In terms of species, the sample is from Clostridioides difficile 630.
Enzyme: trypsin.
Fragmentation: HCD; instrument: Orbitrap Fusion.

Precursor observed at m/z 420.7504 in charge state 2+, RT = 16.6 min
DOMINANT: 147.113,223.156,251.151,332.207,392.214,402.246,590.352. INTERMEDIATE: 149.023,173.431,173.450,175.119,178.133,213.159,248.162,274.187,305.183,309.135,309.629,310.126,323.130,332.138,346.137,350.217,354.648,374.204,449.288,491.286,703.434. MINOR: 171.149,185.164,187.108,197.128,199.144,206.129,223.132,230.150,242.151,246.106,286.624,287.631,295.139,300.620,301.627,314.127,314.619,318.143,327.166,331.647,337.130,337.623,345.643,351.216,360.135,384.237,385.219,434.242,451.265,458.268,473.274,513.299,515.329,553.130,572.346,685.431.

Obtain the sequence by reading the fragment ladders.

From precursor m/z 420.7504 and charge 2+, the neutral mass comes to 839.486 Da.

y ladder, starting at 19.018 for water plus a proton, read from the C-terminus:
y1 147.113: +128.095 = K
y2 248.162: +101.049 = T
y3 305.183: +57.021 = G
y4 392.214: +87.031 = S
y5 491.286: +99.072 = V
y6 590.352: +99.066 = V
y7 703.434: +113.082 = L/I
Last y ion to whole peptide (MH+): 137.06 = H

The b ladder begins at 1.007 (a proton) and is read from the N-terminus:
b2 251.151: +250.144 = a gap that may be H + L/I (this step gives no order)
b3 350.217: +99.066 = V
b4 449.288: +99.071 = V

We match the spectrum to HLVVSGTK, calculated mass 839.487 Da. Caveat: nothing in these steps tells L from I.

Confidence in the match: 99%
Interpreted peaks:
223.16,a2
251.15,b2
392.21,y4
147.11,y1
332.21,b3-H2O
590.35,y6
491.29,y5
350.22,b3
305.18,y3
703.43,y7
248.16,y2
213.16,internal LV
449.29,b4
374.20,y4-H2O
185.16,internal LV-CO
187.11,internal VS
171.15,internal VV-CO
572.35,y6-H2O
199.14,internal VV
246.11,internal SGT
230.15,y2-H2O
685.43,y7-H2O
473.27,y5-H2O